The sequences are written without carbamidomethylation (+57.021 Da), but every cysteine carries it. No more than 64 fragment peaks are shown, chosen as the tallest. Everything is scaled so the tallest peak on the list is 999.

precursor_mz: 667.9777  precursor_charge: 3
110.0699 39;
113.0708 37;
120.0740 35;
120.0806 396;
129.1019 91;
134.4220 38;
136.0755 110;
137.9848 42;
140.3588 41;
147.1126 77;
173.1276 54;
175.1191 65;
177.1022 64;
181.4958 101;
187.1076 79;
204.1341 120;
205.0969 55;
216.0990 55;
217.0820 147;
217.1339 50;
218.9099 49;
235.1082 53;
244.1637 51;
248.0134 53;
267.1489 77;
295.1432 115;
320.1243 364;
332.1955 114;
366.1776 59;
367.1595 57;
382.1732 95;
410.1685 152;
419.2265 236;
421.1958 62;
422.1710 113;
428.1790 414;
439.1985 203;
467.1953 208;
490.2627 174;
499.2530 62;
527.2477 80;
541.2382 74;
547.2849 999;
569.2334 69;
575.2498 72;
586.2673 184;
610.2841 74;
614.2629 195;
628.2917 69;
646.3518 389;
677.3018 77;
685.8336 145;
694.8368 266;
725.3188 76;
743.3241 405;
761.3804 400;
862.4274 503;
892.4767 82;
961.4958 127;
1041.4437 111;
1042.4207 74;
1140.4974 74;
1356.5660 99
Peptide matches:
1. FGDFFPGTGDVTDVGASQGK (0.99)
Modified residues: none
Formula: C89H128N22O31
Calculated mass: 2000.9116 Da
Organism: Toxoplasma gondii
Order not shown by the fragments: F1-G2, P6-D10
Fragment assignments:
147.1126,y1
204.1341,y2
332.1955,y3
419.2265,y4
490.2627,y5
547.2849,y6
646.3518,y7
761.3804,y8
862.4274,y9
961.4958,y10
694.8368,y15 2+
205.0969,b2
320.1243,b3
467.1953,b4
614.2629,b5
1041.4437,b10
1140.4974,b11
1356.5660,b13
129.1019,y1-H2O
187.1076,y2-NH3
685.8336,y15-H2O 2+
177.1022,a2
439.1985,a4
586.2673,a5
216.0990,internal SQ
217.0820,internal TD
267.1489,internal FF-CO
295.1432,internal FF
410.1685,internal DFF
428.1790,internal PGTGD
527.2477,internal PGTGDV
120.0806,Imm-F

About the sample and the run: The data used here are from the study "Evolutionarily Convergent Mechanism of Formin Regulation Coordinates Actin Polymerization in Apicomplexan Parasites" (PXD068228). Material from Toxoplasma gondii ME49 was analysed. The sample: strain: ME49; extract: in-gel tryptic digest. Enzymatic digestion was performed using trypsin. Spectra from Orbitrap Eclipse.